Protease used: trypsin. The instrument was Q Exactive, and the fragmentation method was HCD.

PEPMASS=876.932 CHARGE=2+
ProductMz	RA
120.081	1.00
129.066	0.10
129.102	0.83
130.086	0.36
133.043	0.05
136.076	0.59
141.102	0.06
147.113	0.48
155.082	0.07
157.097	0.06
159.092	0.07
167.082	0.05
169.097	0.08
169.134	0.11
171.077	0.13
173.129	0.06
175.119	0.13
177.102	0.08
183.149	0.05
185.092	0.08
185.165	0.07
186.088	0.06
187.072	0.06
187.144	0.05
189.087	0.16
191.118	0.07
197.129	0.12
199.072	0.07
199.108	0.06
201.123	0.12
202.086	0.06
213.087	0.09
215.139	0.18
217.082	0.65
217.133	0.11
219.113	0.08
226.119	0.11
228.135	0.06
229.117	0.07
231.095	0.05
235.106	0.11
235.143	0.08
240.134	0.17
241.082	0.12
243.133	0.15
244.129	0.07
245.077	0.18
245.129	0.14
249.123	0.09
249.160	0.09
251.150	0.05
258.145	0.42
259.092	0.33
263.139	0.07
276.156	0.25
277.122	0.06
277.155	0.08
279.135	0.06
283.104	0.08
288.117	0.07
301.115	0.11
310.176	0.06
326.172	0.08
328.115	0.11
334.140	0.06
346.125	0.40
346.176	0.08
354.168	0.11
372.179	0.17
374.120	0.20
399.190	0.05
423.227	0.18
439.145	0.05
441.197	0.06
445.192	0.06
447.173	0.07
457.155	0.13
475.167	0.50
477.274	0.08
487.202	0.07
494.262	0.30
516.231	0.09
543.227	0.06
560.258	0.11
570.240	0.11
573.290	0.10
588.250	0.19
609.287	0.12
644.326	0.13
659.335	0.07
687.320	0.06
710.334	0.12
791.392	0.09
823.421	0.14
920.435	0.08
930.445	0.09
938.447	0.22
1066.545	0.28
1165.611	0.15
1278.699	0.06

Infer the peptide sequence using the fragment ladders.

Precursor: m/z 876.932; charge: 2+; neutral mass: 1751.849 Da.

Beginning at water plus a proton (19.018), read the y ions from the C-terminus:
y1 147.113: +128.095 = K
y2 276.156: +129.043 = E
y3 423.227: +147.071 = F
y4 494.262: +71.035 = A
y5 609.287: +115.025 = D
y6 710.334: +101.047 = T
y7 823.421: +113.087 = L/I
y8 938.447: +115.026 = D
y9 1066.545: +128.098 = K
y10 1165.611: +99.066 = V
y11 1278.699: +113.088 = L/I
From the end of the y ladder to the whole peptide (MH+): 474.16 = an open gap

Starting from a proton (1.007), the b series reads from the N-terminus:
b2 217.082: +216.075 = a gap that fits D + T, or E + S (order open)
b3 346.125: +129.043 = E
b4 475.167: +129.042 = E
b5 588.250: +113.083 = L/I
b6 687.320: +99.070 = V
b8 930.445: +243.125 = a gap that fits D + K, or R + S (order open)

What the steps support is (216.075 Da)EELVKDLTDAFEK; they leave the rest open. Read L as L or I.

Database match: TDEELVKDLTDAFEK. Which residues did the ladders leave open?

The gap of 216.075 is TD, calculated 216.075.
Peptide mass: 1751.847 Da (calculated).

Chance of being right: 0.99
Interpreted peaks: 120.081 is imm F, 129.102 is y1-18, 217.082 is b2, 475.167 is b4, 147.113 is y1, 258.145 is y2-18, 346.125 is b3, 130.086 is y1-17, 259.092 is internal EE, 494.262 is y4, 1066.545 is y9, 276.156 is y2, 938.447 is y8, 374.120 is internal DEE, 588.250 is b5, 215.139 is internal LT, 245.077 is internal DE, 423.227 is y3, 372.179 is internal EEL, 189.087 is a2, 243.133 is internal EL, 1165.611 is y10, 823.421 is y7, 457.155 is b4-18, 197.129 is internal LT-18, 201.123 is internal DL-28, 710.334 is y6, 609.287 is y5, 241.082 is internal EE-18, 328.115 is b3-18, 570.240 is b5-18, 560.258 is a5, 354.168 is internal EEL-18, 930.445 is b8, 920.435 is y8-18, 219.113 is internal AF, 244.129 is internal KD, 199.072 is b2-18, 288.117 is internal TDA, 447.173 is a4, 229.117 is internal DL, 487.202 is internal DEEL, 191.118 is internal AF-28, 687.320 is b6, 334.140 is internal DAF, 1278.699 is y11, 445.192 is internal DLTD, 187.072 is internal DA, 187.144 is internal LT-28